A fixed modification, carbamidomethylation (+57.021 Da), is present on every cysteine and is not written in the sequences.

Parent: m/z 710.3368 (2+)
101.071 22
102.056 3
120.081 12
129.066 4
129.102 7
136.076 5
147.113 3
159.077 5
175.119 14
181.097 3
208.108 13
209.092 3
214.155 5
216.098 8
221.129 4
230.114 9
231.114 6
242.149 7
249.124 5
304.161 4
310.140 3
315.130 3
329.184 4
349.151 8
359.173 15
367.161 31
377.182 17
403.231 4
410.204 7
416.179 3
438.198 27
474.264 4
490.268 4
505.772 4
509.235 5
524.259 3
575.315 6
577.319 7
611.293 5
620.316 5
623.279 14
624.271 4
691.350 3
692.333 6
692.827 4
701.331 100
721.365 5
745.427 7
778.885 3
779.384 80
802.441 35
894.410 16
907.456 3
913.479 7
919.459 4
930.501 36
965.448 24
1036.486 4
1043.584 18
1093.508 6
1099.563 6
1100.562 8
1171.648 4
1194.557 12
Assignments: a1 101.07, int(GA) 129.07, immonium Y 136.08, int(TG) 159.08, y1 175.12, b2-H2O 208.11, b2-NH3 209.09, int(TGA) 230.11, b3-NH3 310.14, int(GAAD) 315.13, b4-NH3 367.16, b5-NH3 438.20, b6-NH3 509.24, y3 524.26, y4 611.29, b7-H2O 623.28, precursor-H2O^2+ 701.33, y6 779.38, y7 894.41, y8 965.45, y9 1036.49, y10 1093.51, y11 1194.56
Sequence: QPTGAADPASYWR, probability 0.99
Mods: none | Elemental formula: C63H90N18O20 | Monoisotopic mass: 1418.6579 Da | Error: +0.8 ppm | Intensity explained: 57% | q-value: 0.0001 | Precursor neutral mass: 1418.659 Da | Order not fixed by the main ion series: Q1-P2, P8-A9, Y11-W12
Likely also present: FTQIQGGLTAVER/2 at m/z 710.38, with b2 249.12, y2 304.16, b3 377.18, y3 403.23, y4 474.26, b4 490.27, y5 575.32, y8 802.44, y9 930.50, y10 1043.58, y11 1171.65

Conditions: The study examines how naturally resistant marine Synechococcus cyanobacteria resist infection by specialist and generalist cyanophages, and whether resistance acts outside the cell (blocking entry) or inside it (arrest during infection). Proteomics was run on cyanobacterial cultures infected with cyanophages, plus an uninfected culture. Experimental condition: organism: Synechococcus; treatment: cyanophage infection. For digestion, trypsin was used. Which instrument and fragmentation? Q Exactive and HCD.